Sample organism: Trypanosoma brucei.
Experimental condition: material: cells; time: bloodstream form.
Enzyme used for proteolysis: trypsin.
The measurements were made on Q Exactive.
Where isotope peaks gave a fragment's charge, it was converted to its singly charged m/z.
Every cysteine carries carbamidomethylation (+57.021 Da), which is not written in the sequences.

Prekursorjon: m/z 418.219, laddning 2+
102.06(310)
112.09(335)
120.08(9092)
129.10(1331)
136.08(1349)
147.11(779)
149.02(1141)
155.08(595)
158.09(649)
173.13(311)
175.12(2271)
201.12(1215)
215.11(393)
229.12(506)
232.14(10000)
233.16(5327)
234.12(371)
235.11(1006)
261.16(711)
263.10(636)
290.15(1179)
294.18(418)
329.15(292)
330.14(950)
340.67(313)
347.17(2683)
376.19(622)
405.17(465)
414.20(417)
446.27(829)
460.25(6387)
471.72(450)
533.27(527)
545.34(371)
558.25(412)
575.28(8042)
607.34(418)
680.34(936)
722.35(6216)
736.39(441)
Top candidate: IAQFS[+27.9949]NK, probability 45% / LFGDIDR, probability 15% / none of these, probability 40%
Neutral mass: 834.423 Da
Fragment assignments under the best match:
102.06(310) "none"
112.09(335) "none"
120.08(9092) "immonium F"
129.10(1331) "y1-H2O"
136.08(1349) "none"
147.11(779) "y1"
149.02(1141) "none"
155.08(595) "none"
158.09(649) "none"
173.13(311) "none"
175.12(2271) "none"
201.12(1215) "none"
215.11(393) "none"
229.12(506) "none"
232.14(10000) "none"
233.16(5327) "none"
234.12(371) "none"
235.11(1006) "FS[+27.9949]-CO internal"
261.16(711) "y2"
263.10(636) "FS[+27.9949] internal"
290.15(1179) "none"
294.18(418) "none"
329.15(292) "none"
330.14(950) "none"
340.67(313) "none"
347.17(2683) "none"
376.19(622) "y3"
405.17(465) "none"
414.20(417) "none"
446.27(829) "none"
460.25(6387) "b4"
471.72(450) "none"
533.27(527) "none"
545.34(371) "none"
558.25(412) "b5-NH3"
575.28(8042) "b5"
607.34(418) "none"
680.34(936) "none"
722.35(6216) "y6"
736.39(441) "none"